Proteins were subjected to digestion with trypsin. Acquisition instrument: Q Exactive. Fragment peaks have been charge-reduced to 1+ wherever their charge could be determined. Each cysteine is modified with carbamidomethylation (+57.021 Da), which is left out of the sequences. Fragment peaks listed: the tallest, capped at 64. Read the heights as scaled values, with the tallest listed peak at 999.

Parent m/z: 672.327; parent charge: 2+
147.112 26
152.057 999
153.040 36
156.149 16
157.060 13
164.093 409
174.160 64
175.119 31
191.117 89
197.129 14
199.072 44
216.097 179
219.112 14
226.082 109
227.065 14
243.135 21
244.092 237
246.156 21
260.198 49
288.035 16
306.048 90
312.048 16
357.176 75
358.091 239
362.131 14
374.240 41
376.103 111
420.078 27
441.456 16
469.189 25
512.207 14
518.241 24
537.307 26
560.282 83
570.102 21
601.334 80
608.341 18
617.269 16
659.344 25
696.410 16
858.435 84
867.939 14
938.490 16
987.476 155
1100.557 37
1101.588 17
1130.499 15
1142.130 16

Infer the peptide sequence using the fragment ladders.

Converting the precursor at m/z 672.327 (2+) to neutral mass gives 1342.639 Da.

The y ions, taken from the C-terminus, build up from water plus a proton (19.018):
y1 147.112: +128.094 = K
y2 260.198: +113.086 = L/I
y3 374.240: +114.042 = N
y4 537.307: +163.067 = Y
y5 608.341: +71.034 = A
y7 858.435: +250.094 = a gap consistent with S + Y
y8 987.476: +129.041 = E
y9 1100.557: +113.081 = L/I
What remains between the final y ion and the whole peptide (MH+)? 243.09 = a gap consistent with D + Q, or E + N, or G + W

b-ion series, N-terminus onward, starting at 1.007 (a proton):
b2 244.092: +243.085 = a gap consistent with D + Q, or E + N, or G + W
b3 357.176: +113.084 = L/I

Result: {243.085}LE{250.094}AYNLK, incomplete where a mass is shown. I and L are not distinguished.

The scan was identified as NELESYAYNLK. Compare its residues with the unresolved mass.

243.085: NE, 243.086 by calculation
250.094: SY, 250.095 by calculation
Its calculated mass is 1342.640 Da, and the precursor gives 1342.639.

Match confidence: near certain
Peak assignments: 147.112 y1+ | 260.198 y2+ | 374.240 y3+ | 537.307 y4+ | 608.341 y5+ | 858.435 y7+ | 987.476 y8+ | 1100.557 y9+ | 244.092 b2+ | 357.176 b3+ | 226.082 b2-H2O+ | 227.065 b2-NH3+ | 469.189 b4-NH3+ | 216.097 a2+